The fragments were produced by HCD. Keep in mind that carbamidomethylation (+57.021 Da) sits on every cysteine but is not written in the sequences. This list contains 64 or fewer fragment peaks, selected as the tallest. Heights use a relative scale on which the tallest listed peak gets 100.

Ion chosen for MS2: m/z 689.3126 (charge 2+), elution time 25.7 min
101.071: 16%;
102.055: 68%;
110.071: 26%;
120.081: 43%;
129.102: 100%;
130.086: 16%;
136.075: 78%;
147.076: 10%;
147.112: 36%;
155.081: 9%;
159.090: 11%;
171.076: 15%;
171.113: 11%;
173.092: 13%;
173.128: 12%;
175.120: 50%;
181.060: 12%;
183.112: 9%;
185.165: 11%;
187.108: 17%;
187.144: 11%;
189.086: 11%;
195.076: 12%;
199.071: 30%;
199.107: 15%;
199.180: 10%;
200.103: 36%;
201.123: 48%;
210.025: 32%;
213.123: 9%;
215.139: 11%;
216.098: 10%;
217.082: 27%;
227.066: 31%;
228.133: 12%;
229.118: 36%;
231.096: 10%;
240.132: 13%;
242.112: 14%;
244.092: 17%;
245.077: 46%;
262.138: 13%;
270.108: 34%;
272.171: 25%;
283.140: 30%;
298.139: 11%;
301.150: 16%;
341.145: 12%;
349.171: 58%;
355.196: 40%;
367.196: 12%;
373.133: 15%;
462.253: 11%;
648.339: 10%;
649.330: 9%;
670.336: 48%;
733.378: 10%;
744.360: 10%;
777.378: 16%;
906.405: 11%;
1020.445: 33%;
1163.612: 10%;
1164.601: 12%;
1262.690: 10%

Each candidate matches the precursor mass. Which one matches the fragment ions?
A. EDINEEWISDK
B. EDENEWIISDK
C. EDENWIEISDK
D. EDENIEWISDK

The answer is A. Ion types: b and y; matched: 9 for A, 5 for B, 5 for C and 7 for D.

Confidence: 0.99
Peak annotations:
129.102  y1-H2O+
102.055  a1+
349.171  y3+
245.077  b2+
147.112  y1+
1020.445  y8+
227.066  b2-H2O+
217.082  a2+
777.378  y6+
130.086  y1-NH3+
373.133  internal NEE
262.138  y2+
462.253  y4+
159.090  immonium W
906.405  y7+
648.339  y5+